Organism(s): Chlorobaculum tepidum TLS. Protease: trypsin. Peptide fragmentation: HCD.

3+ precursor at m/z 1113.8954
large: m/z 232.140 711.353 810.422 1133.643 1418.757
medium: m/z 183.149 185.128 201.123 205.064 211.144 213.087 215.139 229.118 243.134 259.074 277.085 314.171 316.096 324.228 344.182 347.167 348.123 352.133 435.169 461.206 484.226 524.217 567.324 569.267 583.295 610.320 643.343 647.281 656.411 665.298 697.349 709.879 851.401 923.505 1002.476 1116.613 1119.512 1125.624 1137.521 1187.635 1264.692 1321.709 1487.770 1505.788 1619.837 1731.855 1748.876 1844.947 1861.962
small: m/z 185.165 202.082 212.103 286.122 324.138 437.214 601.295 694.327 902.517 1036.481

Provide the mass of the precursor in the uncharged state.
M = (m/z − 1.00728) × 3 = 3338.664 Da.

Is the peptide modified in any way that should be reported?
Yes, this peptide has oxidation on M4.

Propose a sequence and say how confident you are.
LAEM(ox)GFSVGQTIEVIENSPGMPLLVQVHDGR, 0.99

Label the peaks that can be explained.
internal PL-28: 183.149
b2: 185.128
internal EV-28: 201.123
internal NS: 202.082
internal M(ox)G: 205.064
internal PL: 211.144
internal TI: 215.139
internal EV: 229.118
y2: 232.140
internal IE: 243.134
internal EM(ox)-18: 259.074
internal EM(ox): 277.085
internal PGM: 286.122
b3: 314.171
internal PLL: 324.228
internal TIE: 344.182
y3: 347.167
internal AEM(ox): 348.123
internal M(ox)GF: 352.133
b4: 461.206
y4: 484.226
y10^2+: 567.324
y5: 583.295
b6-64: 601.295
b6-18: 647.281
b6: 665.298
y6-17: 694.327
y13^2+: 709.879
y6: 711.353
y7: 810.422
b8: 851.401
y8: 923.505
b10: 1036.481
y10-17: 1116.613
b11-18: 1119.512
y10: 1133.643
b11: 1137.521
y11: 1264.692
y12: 1321.709
y13: 1418.757
y14-18: 1487.770
y14: 1505.788
y15: 1619.837
y16-17: 1731.855
y16: 1748.876
y17-17: 1844.947
y17: 1861.962